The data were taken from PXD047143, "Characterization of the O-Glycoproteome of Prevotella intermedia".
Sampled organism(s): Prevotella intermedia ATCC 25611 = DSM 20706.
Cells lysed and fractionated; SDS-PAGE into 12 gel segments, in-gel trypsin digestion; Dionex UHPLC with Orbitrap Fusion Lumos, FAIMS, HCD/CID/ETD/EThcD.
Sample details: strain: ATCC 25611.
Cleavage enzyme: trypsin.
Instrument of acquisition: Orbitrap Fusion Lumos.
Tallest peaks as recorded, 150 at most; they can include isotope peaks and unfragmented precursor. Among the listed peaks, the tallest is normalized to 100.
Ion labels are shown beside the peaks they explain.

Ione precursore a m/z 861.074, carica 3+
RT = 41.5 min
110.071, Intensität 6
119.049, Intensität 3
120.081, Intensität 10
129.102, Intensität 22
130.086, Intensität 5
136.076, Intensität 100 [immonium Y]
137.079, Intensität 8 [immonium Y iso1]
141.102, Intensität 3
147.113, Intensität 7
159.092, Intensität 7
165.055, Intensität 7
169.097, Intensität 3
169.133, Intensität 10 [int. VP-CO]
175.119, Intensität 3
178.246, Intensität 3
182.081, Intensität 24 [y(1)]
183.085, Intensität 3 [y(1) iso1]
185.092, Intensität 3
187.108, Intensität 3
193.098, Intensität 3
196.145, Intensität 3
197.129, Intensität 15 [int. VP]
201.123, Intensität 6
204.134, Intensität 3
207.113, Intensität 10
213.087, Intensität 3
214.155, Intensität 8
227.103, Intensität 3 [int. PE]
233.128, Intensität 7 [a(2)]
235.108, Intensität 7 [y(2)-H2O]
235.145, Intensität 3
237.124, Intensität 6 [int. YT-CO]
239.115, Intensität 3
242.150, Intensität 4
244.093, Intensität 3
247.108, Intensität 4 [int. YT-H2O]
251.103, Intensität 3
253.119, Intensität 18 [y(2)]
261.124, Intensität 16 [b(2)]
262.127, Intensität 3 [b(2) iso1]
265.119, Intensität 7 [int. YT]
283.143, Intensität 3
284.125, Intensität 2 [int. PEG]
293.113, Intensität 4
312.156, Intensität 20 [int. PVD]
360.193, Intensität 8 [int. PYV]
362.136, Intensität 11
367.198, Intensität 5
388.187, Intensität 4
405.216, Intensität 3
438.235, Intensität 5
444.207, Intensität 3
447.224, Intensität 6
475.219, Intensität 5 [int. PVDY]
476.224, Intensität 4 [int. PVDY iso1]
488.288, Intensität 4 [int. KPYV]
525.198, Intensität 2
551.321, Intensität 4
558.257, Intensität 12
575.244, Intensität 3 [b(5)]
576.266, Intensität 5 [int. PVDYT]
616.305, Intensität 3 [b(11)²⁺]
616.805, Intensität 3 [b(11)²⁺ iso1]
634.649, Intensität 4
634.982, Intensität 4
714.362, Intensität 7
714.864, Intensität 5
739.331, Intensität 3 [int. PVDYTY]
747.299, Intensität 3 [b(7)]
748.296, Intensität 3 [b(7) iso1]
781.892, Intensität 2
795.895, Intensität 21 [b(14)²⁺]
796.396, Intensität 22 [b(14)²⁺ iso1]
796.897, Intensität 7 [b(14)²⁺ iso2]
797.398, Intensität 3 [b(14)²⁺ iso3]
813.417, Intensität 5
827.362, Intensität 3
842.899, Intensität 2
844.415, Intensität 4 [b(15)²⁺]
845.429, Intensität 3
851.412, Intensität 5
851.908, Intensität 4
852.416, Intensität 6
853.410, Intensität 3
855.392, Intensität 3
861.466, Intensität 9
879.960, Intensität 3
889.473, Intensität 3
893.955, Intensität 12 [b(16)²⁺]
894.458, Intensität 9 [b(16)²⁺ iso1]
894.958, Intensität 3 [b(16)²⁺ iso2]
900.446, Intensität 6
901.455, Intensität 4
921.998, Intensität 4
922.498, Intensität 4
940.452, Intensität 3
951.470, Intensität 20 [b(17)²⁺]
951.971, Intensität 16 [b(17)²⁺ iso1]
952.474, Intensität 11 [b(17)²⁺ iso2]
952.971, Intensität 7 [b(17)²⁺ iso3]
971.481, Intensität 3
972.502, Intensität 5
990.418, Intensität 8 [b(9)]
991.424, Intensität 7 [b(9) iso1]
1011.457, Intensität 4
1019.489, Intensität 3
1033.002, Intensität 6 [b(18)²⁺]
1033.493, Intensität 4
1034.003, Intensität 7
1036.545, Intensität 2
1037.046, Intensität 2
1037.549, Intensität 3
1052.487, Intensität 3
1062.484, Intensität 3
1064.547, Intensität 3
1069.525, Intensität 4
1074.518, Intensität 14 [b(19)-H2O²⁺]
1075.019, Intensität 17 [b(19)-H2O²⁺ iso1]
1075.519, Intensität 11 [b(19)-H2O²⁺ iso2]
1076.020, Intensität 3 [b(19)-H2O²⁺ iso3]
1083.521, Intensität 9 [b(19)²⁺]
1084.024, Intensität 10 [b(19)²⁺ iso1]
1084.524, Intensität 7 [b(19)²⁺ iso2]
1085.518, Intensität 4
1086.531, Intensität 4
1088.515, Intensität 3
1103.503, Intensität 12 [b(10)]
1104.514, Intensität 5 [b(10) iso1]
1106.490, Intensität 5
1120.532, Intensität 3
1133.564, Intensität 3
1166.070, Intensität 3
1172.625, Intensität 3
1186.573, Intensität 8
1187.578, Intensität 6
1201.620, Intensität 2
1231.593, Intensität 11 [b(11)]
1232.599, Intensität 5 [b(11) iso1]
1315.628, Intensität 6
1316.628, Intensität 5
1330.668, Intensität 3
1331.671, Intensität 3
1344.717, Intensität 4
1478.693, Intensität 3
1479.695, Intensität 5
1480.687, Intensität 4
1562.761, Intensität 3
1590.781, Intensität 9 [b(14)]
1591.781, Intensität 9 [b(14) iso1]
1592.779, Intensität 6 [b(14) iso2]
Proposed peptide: YPEGQGDKDIKPYVPVDYTYAY [98%]
Modifications: none | Elemental formula: C121H169N25O38 | Backbone bonds with an ion: 14 of 21 | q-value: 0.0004 | Observed mass: 2580.200 Da | Peptide ends: one end was not made by the enzyme